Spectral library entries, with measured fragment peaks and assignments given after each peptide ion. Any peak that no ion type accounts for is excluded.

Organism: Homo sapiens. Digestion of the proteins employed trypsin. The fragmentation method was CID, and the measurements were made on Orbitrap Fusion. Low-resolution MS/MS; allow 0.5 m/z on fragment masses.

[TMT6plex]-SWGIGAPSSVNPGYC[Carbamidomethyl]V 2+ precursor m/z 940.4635
278.17 3 y2
503.27 3 b2
560.30 4 b3
595.26 77 y5
596.26 9 y5 M+1
645.39 3 a4
673.50 20 b4
709.23 56 y6
710.24 10 y6 M+1
730.37 6 b5
801.68 96 b6
808.27 3 y7
1072.31 4 b9
1079.43 76 y10
1171.39 76 b10
1172.48 15 b10 M+1
1207.20 15 y12
1208.14 4 y12 M+1
1268.56 5 b11-NH3
1285.42 100 b11
1377.46 4 y14
1439.72 3 b13
1602.81 26 b14
1603.93 6 b14 M+1
Chance of being right: 99%